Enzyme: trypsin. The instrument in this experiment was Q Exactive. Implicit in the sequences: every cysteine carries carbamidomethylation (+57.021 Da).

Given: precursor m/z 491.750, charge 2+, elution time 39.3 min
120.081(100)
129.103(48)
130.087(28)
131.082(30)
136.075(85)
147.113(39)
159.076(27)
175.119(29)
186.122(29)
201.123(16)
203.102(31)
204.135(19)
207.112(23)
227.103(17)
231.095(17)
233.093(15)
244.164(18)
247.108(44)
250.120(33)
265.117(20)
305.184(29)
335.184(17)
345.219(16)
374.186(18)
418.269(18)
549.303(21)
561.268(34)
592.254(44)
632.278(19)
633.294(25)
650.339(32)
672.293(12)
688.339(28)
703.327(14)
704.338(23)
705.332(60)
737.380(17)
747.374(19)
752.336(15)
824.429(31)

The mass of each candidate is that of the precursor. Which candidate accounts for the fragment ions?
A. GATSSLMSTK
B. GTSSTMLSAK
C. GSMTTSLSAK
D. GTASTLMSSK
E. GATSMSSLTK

Final answer: B, GTSSTMLSAK.

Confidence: good, 90%
Peaks accounted for:
m/z 147.113: y1
m/z 305.184: y3
m/z 418.269: y4
m/z 549.303: y5
m/z 737.380: y7
m/z 824.429: y8
m/z 159.076: b2
m/z 129.103: y1-H2O
m/z 130.087: y1-NH3
m/z 201.123: y2-NH3
m/z 131.082: a2